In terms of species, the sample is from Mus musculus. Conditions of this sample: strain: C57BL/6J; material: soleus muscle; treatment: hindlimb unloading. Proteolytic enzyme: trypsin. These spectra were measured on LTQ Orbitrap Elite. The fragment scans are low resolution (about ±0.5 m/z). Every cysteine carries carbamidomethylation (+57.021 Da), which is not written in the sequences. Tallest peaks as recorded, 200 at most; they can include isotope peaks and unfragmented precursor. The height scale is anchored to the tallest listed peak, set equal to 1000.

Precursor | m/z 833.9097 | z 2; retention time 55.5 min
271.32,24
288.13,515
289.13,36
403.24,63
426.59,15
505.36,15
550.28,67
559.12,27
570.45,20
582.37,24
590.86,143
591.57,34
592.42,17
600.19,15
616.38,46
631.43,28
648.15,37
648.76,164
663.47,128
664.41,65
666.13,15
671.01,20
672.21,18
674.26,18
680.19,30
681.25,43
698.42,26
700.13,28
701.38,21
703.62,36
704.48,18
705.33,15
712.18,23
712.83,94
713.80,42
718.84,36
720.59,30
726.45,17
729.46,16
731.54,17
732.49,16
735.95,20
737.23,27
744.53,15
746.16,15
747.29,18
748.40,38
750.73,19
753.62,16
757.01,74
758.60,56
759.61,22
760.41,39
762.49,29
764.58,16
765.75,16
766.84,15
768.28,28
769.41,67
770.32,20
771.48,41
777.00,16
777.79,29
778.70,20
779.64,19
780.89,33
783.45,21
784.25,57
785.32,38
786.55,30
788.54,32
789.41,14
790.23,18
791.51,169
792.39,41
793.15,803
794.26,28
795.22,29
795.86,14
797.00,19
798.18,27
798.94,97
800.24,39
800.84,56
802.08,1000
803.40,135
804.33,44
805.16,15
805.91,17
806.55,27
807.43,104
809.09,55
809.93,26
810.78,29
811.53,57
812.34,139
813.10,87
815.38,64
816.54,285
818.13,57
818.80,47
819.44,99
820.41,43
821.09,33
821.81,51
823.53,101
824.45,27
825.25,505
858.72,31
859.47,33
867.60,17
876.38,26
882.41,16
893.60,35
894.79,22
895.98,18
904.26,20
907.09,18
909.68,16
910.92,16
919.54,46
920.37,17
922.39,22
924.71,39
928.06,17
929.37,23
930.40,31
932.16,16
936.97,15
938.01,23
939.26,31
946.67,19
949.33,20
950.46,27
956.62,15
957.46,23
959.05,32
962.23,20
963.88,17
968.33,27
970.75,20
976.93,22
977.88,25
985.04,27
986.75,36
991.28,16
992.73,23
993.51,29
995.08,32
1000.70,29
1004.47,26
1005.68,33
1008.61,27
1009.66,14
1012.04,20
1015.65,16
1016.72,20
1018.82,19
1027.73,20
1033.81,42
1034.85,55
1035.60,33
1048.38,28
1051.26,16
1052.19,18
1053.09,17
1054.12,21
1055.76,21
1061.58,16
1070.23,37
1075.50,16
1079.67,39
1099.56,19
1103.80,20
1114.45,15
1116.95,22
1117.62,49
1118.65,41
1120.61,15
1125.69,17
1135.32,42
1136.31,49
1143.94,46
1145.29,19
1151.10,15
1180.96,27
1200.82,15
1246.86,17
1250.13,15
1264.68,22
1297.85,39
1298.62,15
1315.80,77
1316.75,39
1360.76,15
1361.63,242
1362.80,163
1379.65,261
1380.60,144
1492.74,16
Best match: ELEDM[Oxidation]NQKLFDLR (very high, 99%)
Modifications: oxidation on M5
Theoretical neutral mass: 1665.8032 Da
Intensity explained: 29%
Bonds covered: 9 of 12
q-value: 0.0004
Source protein: Troponin I, fast skeletal muscle (Tnni2, P13412)
Organism: Mus musculus
Order not fixed by the main ion series: E1-L2, M5-N6, L12-R13
Assigned peaks:
- y2, 288.13
- y3, 403.24
- y4, 550.28
- y9^2+, 590.86
- y10^2+, 648.76
- y5, 663.47
- y5 isotope, 664.41
- y11^2+, 712.83
- b6, 748.40
- y6, 791.51
- y6 isotope, 792.39
- p-18^2+, 825.25
- b7, 876.38
- y7, 919.54
- y7 isotope, 920.37
- b8, 1004.47
- b9, 1117.62
- b9 isotope, 1118.65
- b10, 1264.68
- b11-18, 1361.63
- b11-18 isotope, 1362.80
- b11, 1379.65
- b11 isotope, 1380.60